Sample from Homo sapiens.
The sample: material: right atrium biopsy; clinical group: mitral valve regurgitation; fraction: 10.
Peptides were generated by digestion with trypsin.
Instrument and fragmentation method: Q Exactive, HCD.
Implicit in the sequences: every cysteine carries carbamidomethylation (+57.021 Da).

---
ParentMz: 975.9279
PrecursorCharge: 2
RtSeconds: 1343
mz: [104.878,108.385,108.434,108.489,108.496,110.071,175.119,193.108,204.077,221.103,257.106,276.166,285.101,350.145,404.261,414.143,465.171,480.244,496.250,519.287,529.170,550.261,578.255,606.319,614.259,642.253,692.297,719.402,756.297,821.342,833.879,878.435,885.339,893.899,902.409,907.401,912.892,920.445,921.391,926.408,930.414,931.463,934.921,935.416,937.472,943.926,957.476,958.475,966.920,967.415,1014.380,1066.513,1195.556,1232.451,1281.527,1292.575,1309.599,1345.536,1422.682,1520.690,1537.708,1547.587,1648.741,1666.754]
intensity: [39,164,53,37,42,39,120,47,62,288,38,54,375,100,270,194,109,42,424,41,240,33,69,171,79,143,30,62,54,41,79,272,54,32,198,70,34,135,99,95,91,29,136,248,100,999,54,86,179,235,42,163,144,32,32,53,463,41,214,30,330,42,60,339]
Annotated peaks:
175.119	y1
276.166	y2
404.261	y3
519.287	y4
606.319	y5
719.402	y6
937.472	y7
1066.513	y8
1195.556	y9
1309.599	y10
1422.682	y11
1537.708	y12
1666.754	y13
833.879	y13²⁺
902.409	y14²⁺
285.101	b2
414.143	b3
529.170	b4
642.253	b5
756.297	b6
885.339	b7
1014.380	b8
1232.451	b9
1345.536	b10
1547.587	b12
920.445	y7-NH3
1292.575	y10-NH3
1520.690	y12-NH3
1648.741	y13-H2O
893.899	y14-NH3²⁺
221.103	b2-CH4SO
350.145	b3-CH4SO
465.171	b4-CH4SO
578.255	b5-CH4SO
692.297	b6-CH4SO
821.342	b7-CH4SO
1281.527	b10-CH4SO
257.106	a2
614.259	a5
943.926	parent-CH4SO²⁺
966.920	parent-H2O²⁺
967.415	parent-NH3²⁺
110.071	H immonium
ID: M[Oxidation]HEDINEEW[Dioxidation]ISDKTR
Probability correct: 90%
Mods: oxidation on M1 and dioxidation on W9
Elemental formula: C80H123N23O32S
Calculated mass: 1949.8425 Da
Cleavages seen: 14 of 14
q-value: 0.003